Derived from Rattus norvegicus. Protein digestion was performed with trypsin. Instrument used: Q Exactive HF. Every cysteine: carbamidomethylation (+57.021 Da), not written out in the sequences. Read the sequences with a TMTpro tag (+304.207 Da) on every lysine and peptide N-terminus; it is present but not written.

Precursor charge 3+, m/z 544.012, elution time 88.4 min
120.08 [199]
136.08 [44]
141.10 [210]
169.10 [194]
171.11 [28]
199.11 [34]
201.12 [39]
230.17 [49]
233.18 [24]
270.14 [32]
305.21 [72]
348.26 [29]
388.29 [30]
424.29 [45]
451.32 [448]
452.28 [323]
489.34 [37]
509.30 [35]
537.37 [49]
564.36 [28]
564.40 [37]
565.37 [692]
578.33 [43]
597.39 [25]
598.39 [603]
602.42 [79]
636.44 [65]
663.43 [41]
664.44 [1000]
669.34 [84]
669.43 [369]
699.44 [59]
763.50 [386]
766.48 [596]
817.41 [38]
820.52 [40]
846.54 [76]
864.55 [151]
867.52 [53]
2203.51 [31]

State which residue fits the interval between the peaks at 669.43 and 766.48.
Gap 97.05: proline (P), residue mass 97.05.

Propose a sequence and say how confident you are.
FIVVTPAFK
Probability: 99%
Not ruled out: none close

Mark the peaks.
451.32 y1
598.39 y2
669.43 y3
766.48 y4
867.52 y5
452.28 b1
565.37 b2
664.44 b3
763.50 b4
864.55 b5
846.54 b5-H2O
424.29 a1
537.37 a2
636.44 a3
141.10 int PA-CO
169.10 int PA
171.11 int TP-CO
199.11 int TP
201.12 int VT
270.14 int TPA
120.08 imm(F)
305.21 tag ion

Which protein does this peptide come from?
Bridge-like lipid transfer protein family member 1 (Bltp1, F1LVK0), residues 2150 to 2158 (other genes whose proteins hold it: 1).

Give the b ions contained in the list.
b1, b2, b3, b4 and b5.